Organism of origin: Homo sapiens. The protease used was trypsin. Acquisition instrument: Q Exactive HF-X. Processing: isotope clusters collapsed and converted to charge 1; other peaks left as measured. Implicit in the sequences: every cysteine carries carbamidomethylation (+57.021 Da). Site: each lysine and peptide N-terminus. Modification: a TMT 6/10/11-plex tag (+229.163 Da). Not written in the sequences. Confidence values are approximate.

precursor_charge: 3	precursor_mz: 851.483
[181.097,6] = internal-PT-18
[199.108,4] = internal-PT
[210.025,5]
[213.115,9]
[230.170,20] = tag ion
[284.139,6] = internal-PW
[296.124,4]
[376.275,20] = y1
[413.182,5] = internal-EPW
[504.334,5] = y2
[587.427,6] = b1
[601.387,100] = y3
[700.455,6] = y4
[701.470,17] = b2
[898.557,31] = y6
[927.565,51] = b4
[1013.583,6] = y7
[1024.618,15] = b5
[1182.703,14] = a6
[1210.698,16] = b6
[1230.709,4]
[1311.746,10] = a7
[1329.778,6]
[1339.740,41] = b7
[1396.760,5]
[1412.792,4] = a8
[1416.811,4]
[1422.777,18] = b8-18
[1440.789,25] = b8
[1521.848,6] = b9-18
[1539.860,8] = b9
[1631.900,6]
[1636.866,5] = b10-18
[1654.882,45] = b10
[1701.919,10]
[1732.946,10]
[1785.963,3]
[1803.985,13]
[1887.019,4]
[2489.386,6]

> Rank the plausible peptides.
KNPEPWETVDPTVPQK
Assignment confidence: 0.99

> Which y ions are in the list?
y1, y2, y3, y4, y6 and y7.

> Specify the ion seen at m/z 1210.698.
Ion b6 is the peak at m/z 1210.698: the first 6 residues (KNPEPW), charge 1+.